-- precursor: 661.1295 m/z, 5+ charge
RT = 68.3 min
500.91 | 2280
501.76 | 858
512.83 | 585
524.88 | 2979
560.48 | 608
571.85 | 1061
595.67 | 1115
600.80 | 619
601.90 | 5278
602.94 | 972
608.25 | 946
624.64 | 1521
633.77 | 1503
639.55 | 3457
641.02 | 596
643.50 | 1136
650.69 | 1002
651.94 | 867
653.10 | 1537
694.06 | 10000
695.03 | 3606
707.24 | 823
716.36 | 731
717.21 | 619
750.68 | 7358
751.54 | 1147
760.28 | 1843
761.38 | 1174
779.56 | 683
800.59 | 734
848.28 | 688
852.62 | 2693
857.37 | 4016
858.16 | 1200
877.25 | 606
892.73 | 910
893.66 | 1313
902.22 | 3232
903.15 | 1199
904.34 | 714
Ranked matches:
1. N[Deamidated]GFIQSLKDDPSQSANVLGEAQKLN[Deamidated]DSQAPK | very low, 30%
2. N[Deamidated]GFIQSLKDDPSQSANVLGEAQKLNDSQ[Deamidated]APK | very low, 15%
3. N[Deamidated]GFIQSLKDDPSQSANVLGEAQ[Deamidated]KLNDSQAPK | very low, 10%
4. NGFIQSLKDDPSQSAN[Deamidated]VLGEAQKLN[Deamidated]DSQAPK | very low, 5%
5. something unlisted | low, 40%
The doubt is over which residue is modified.
Observed mass: 3300.611 Da
Annotated peaks (first sequence):
500.91 | 2280 unassigned
501.76 | 858 unassigned
512.83 | 585 unassigned
524.88 | 2979 unassigned
560.48 | 608 b10(2+)
571.85 | 1061 y16(3+)
595.67 | 1115 unassigned
600.80 | 619 y11(2+)
601.90 | 5278 unassigned
602.94 | 972 unassigned
608.25 | 946 unassigned
624.64 | 1521 y18(3+)
633.77 | 1503 unassigned
639.55 | 3457 unassigned
641.02 | 596 unassigned
643.50 | 1136 unassigned
650.69 | 1002 unassigned
651.94 | 867 unassigned
653.10 | 1537 unassigned
694.06 | 10000 y13(2+)
695.03 | 3606 unassigned
707.24 | 823 unassigned
716.36 | 731 b13(2+)
717.21 | 619 unassigned
750.68 | 7358 y14(2+)
751.54 | 1147 unassigned
760.28 | 1843 y7
761.38 | 1174 unassigned
779.56 | 683 unassigned
800.59 | 734 unassigned
848.28 | 688 unassigned
852.62 | 2693 b16(2+)
857.37 | 4016 y16(2+)
858.16 | 1200 unassigned
877.25 | 606 unassigned
892.73 | 910 y17(2+)
893.66 | 1313 unassigned
902.22 | 3232 b17(2+)
903.15 | 1199 unassigned
904.34 | 714 unassigned

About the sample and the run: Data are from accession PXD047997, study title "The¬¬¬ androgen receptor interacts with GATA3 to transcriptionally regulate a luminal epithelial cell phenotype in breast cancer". Derived from Homo sapiens. Conditions of this sample: material: breast cancer cell line chromatin; extract: chromatin immunoprecipitation (RIME). The proteins had been digested by trypsin. The peptide ions were fragmented by CID; the mass spectrometer was LTQ Orbitrap Velos. Fragment tolerance: 0.5 m/z.